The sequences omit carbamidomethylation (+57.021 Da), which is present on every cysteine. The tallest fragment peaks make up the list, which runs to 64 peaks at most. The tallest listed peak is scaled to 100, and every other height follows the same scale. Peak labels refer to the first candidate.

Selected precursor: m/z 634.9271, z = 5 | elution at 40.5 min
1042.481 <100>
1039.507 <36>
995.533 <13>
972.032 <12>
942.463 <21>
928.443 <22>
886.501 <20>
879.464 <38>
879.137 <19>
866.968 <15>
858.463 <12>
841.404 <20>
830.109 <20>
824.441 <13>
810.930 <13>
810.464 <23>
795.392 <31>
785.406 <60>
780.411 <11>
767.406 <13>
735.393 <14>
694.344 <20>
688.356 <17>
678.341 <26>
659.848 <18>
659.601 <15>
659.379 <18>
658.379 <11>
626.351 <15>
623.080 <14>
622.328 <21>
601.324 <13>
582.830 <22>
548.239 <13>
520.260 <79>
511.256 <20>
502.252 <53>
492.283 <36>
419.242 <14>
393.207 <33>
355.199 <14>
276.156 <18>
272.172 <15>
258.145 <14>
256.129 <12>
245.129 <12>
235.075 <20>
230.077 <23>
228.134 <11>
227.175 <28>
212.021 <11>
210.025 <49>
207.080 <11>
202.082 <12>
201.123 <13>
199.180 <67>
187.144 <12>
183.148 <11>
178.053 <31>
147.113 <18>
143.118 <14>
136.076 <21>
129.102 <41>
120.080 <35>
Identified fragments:
y1	147.113
y2	276.156
y4	502.252
y5	601.324
y6	688.356
y7	785.406
y7^2+	393.207
y9	995.533
y16^2+	866.968
y18^2+	972.032
y22^3+	767.406
y24^3+	830.109
y25^3+	879.137
b2	235.075
y1-H2O	129.102
y2-H2O	258.145
y16-NH3^2+	858.463
a2	207.080
Imm-F	120.080
y25^3+ isotope	879.464
Matches:
* M[Oxidation]SSTIFSTGGKDPLSANHSLKPLPSVPEEK (highly likely, 90%)
Modified residues: oxidation on M1
Chemical formula: C138H224N36O47S
Theoretical neutral mass: 3169.5965 Da
Explained intensity: 32%
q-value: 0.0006
From protein: Serine/threonine-protein kinase PAK 2 (Pak2, Q8CIN4)
Organism: Mus musculus

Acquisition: Sample organism: Mus musculus. Sample conditions: material: keratinocytes; genotype: Cre-inducible TurboID-MAP3K1 transgenic. Proteins were proteolysed with trypsin. Spectra were recorded on Orbitrap Eclipse using HCD fragmentation.